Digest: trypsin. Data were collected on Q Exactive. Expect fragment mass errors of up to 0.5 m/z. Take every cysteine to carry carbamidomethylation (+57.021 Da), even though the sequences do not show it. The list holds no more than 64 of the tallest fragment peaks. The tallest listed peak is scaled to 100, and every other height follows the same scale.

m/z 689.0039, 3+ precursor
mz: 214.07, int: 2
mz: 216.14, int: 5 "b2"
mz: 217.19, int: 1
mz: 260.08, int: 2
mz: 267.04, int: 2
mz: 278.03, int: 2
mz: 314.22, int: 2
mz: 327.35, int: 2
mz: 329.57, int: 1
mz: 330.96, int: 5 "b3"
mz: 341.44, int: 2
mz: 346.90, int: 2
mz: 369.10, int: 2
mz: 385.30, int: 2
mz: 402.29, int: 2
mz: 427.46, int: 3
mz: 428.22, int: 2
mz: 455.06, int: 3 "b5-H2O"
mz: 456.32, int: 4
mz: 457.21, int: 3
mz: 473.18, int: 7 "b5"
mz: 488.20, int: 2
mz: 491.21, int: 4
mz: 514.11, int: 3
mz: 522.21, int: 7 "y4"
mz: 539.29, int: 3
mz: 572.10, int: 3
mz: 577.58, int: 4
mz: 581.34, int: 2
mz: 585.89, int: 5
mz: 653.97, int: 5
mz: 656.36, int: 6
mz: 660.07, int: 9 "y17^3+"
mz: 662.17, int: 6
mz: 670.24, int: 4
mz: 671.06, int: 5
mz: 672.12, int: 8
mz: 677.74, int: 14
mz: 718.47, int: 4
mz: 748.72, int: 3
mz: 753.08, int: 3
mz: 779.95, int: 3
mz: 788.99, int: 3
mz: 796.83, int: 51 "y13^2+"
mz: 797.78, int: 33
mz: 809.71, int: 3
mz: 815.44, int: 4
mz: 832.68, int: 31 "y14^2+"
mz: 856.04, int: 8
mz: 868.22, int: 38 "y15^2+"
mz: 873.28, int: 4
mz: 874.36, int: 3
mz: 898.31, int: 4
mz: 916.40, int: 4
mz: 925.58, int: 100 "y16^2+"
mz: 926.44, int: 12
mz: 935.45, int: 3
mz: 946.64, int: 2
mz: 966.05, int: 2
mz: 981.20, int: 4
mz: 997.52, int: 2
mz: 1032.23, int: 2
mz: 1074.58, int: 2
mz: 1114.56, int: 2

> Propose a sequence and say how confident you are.
SQDAAPTLWDSLEEPHIR
Confidence: 99%

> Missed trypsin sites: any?
Zero.